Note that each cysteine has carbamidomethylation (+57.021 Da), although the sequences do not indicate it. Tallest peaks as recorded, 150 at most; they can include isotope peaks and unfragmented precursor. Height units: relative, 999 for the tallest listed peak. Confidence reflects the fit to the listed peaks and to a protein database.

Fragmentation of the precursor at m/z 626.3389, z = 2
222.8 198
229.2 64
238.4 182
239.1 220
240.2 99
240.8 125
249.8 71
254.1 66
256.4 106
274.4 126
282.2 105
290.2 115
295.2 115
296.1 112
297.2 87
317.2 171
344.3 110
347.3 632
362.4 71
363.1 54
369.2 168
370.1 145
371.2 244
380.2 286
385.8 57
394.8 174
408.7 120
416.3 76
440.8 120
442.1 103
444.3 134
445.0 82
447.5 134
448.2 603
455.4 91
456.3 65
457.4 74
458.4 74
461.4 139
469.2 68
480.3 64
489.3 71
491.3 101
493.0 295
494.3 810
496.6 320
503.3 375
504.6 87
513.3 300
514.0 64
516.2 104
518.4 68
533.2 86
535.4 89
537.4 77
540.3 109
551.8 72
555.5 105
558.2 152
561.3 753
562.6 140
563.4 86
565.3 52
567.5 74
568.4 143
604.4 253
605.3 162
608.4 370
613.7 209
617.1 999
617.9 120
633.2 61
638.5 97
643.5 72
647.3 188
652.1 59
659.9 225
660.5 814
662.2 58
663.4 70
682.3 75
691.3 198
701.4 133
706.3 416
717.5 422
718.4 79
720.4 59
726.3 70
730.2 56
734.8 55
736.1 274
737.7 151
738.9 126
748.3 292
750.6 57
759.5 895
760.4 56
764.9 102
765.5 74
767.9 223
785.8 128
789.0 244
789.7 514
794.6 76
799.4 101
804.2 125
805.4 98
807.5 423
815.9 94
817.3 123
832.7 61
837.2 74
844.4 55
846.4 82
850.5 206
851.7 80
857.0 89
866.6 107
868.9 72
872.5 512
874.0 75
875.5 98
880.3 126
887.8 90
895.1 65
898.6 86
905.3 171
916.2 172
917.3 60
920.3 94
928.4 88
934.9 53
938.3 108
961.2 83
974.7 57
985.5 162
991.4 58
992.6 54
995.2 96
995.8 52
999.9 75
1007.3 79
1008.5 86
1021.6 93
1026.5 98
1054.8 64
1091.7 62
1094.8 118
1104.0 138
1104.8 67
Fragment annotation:
ion	m/z
y2 +DR	290.2
y3 +G	347.3
y4 +T	448.2
y5 +L	561.3
y6 +V	660.5
y7 +V	759.5
y8 +L	872.5
b3 +S[+79.9663]VL	380.2
y6-17	643.5
b3-98	282.2
b5-98	494.3
b8-98	807.5
a2	239.1
a6	663.4
precursor-18(2+)	617.1
y7 iso1	760.4
Possible peptides:
* S[+79.9663]VLLVVLTGDR (very strong)
PTMs: phosphorylation on S1; Molecular formula: C52H95N14O19P; Theoretical neutral mass: 1250.6636 Da; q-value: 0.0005; Observed mass: 1250.663 Da; Stretches of unproven order: S1-L3, D10-R11

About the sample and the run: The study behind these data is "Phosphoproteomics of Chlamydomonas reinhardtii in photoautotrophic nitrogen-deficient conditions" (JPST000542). Recorded for this sample: organism: Chlamydomonas reinhardtii; material: cells; genotype: wild type; medium: photoautotrophic, nitrogen-deficient, air with 5% CO2. Digestion was done with trypsin. The experiment used LTQ Orbitrap as its mass spectrometer. Fragment tolerance: 0.5 m/z.